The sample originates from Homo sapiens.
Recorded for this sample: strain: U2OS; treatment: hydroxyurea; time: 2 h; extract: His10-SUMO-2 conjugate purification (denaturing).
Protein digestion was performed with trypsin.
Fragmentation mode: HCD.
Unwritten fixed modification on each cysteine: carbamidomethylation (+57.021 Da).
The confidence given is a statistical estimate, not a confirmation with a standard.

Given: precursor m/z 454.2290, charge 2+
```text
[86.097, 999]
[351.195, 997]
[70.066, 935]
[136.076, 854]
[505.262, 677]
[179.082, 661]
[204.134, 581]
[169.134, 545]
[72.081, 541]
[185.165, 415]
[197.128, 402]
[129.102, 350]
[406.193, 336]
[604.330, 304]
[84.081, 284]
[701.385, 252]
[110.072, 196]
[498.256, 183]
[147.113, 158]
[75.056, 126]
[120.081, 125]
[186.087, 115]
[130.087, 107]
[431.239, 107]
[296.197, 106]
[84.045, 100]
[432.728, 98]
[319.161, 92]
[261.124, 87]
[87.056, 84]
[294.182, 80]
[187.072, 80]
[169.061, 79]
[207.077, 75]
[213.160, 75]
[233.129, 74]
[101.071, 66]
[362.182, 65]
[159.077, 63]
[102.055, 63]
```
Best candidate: [Carbamyl]-YPVVSDGK
Match confidence: 99%
Mods: carbamylation on the N-terminus; Calculated monoisotopic mass: 906.4447 Da; Mass error: -1.4 ppm; Backbone bonds with an ion: 7 of 7; Order taken from the database: none
Interpreted peaks: 70.066 [P immonium], 72.081 [V immonium], 84.081 [K-NH3 immonium], 129.102 [y1-H2O], 130.087 [y1-NH3], 136.076 [Y immonium], 147.113 [y1], 169.134 [internal PV-CO], 179.082 [a1], 197.128 [internal PV], 204.134 [y2], 207.077 [b1], 296.197 [internal PVV], 319.161 [y3], 351.195 [y7++], 406.193 [y4], 498.256 [internal PVVSD], 505.262 [y5], 604.330 [y6], 701.385 [y7]